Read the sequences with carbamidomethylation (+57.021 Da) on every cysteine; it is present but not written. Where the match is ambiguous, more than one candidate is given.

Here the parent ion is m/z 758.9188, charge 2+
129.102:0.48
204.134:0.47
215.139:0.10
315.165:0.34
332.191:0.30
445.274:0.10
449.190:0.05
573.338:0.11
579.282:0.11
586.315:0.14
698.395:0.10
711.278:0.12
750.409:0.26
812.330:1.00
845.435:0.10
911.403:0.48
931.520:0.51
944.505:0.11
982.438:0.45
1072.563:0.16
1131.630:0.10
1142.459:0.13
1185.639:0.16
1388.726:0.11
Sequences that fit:
1) KGEASISTAVQLQGK (confidence 0.99)
Mods: none
Elemental formula: C64H113N19O23
Calculated mass: 1515.8257 Da
Mass error: -1.7 ppm
Matched intensity: 58%
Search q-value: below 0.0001
Protein: Bifunctional purine biosynthesis protein PurH (purH, Q88DK3)
Species: Pseudomonas putida
Observed mass: 1515.823 Da
Residues whose order the peaks leave open: G2-E3, S5-I6, S7-A9, G14-K15
Fragment ions: 204.134 y2+; 332.191 y3+; 445.274 y4+; 573.338 y5+; 931.520 y9+; 1131.630 y11+; 1388.726 y14+; 315.165 b3+; 586.315 b6+; 845.435 b9+; 944.505 b10+; 1072.563 b11+; 1185.639 b12+; 129.102 y1-H2O+; 750.409 prec-NH3++
Probably co-isolated: ASDTCAVTFDNCR (2+), giving 449.190 y3+; 812.330 y6+; 911.403 y7+; 982.438 y8+

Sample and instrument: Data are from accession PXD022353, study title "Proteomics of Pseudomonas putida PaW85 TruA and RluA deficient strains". The sample was sourced from Pseudomonas putida KT2440. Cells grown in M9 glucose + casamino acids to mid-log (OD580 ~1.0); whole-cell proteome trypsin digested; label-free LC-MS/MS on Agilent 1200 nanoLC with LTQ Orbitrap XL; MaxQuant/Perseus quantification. Conditions of this sample: strain: PaW85 (KT2440 isogenic); material: whole cells; genotype: rluA deletion; medium: M9 glucose + casamino acids; time: mid-log phase. For digestion, trypsin was used. Analysis was carried out on LTQ Orbitrap XL.